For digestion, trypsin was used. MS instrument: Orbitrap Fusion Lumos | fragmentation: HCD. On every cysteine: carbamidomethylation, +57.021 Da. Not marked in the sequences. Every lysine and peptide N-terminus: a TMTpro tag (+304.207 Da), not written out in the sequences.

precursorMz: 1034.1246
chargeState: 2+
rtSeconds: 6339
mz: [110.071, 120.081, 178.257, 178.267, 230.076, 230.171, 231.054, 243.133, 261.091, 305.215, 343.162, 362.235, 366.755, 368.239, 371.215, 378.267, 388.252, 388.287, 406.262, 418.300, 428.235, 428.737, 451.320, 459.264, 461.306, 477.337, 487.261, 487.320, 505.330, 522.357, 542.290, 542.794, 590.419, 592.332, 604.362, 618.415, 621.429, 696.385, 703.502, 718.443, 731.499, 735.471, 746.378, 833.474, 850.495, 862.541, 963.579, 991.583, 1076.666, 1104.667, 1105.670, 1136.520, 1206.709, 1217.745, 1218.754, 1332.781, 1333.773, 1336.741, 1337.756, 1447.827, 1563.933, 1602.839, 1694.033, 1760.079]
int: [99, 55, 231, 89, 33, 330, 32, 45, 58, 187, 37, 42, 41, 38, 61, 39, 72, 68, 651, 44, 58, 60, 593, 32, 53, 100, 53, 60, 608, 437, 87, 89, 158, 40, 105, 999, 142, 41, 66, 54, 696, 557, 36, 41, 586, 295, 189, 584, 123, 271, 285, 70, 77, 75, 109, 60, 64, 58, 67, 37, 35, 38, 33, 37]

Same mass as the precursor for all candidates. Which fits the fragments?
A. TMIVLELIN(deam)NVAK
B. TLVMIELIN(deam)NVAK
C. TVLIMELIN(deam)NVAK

Option C. Totals of matched b and y ions: 13 for A, 14 for B and 17 for C.

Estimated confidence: 99%
Matched peaks:
* 230.076 = int N(deam)N
* 243.133 = int EL
* 261.091 = int ME
* 305.215 = cleaved tag
* 343.162 = int IN(deam)N
* 378.267 = a1
* 406.262 = b1
* 451.320 = y1
* 477.337 = a2
* 487.261 = int LIME
* 487.320 = b2-H2O
* 505.330 = b2
* 522.357 = y2
* 590.419 = a3
* 618.415 = b3
* 621.429 = y3
* 703.502 = a4
* 718.443 = y4-NH3
* 731.499 = b4
* 735.471 = y4
* 833.474 = y5-NH3
* 850.495 = y5
* 862.541 = b5
* 963.579 = y6
* 991.583 = b6
* 1076.666 = y7
* 1104.667 = b7
* 1105.670 = b7 iso1
* 1217.745 = b8
* 1218.754 = b8 iso1
* 1332.781 = b9
* 1333.773 = b9 iso1
* 1336.741 = y9